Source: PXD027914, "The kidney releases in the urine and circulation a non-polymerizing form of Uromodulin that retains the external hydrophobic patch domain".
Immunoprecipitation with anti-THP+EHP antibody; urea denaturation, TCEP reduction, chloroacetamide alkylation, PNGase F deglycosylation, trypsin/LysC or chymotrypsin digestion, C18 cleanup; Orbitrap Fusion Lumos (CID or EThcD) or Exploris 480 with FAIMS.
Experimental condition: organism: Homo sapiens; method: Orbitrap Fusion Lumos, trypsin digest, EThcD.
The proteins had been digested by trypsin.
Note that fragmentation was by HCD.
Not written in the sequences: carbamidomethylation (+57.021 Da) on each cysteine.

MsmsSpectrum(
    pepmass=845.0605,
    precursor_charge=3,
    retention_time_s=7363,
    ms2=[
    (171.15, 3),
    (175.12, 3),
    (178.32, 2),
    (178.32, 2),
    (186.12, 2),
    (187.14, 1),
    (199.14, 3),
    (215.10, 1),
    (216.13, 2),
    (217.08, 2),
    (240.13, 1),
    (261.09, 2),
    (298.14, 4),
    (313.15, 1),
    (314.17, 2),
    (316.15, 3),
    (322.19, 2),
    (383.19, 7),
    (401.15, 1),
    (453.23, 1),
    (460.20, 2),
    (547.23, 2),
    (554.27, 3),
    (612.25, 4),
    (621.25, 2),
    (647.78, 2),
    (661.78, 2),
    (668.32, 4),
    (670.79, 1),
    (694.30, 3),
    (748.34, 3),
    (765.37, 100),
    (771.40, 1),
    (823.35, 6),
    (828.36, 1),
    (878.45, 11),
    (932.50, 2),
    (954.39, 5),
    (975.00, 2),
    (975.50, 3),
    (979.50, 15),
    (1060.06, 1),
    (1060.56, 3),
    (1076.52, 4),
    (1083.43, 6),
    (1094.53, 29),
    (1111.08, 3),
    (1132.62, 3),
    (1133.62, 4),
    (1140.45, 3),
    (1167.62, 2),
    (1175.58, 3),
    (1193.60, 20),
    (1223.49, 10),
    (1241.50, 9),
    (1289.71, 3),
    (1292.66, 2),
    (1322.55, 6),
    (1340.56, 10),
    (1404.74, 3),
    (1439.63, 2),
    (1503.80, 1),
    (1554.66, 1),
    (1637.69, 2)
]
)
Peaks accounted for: 175.12 y1 | 322.19 y2 | 453.23 y3 | 554.27 y4 | 668.32 y5 | 765.37 y6 | 383.19 y6^2+ | 878.45 y7 | 979.50 y8 | 1094.53 y9 | 1193.60 y10 | 1292.66 y11 | 216.13 b2 | 460.20 b4 | 547.23 b5 | 694.30 b6 | 823.35 b7 | 954.39 b8 | 1083.43 b9 | 1140.45 b10 | 1241.50 b11 | 621.25 b11^2+ | 1340.56 b12 | 670.79 b12^2+ | 1439.63 b13 | 1554.66 b14 | 828.36 b15^2+ | 748.34 y6-NH3 | 1076.52 y9-H2O | 1175.58 y10-H2O | 1223.49 b11-H2O | 612.25 b11-H2O^2+ | 1322.55 b12-H2O | 661.78 b12-H2O^2+ | 1637.69 b15-H2O | 171.15 int VV-CO | 199.14 int VV | 215.10 int VD | 217.08 int DT | 261.09 int EM | 298.14 int VDT-H2O | 313.15 int PNT | 314.17 int VVD | 316.15 int VDT
Likeliest peptide: SKEDSFEMEGTVVDTLPNTMFR [near certain, 99%]
Monoisotopic mass: 2532.1512 Da | Explained intensity: 87% | Bonds covered: 19 of 21 | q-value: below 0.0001 | Precursor neutral mass: 2532.160 Da | Residues whose order the peaks leave open: S1-K2, E3-D4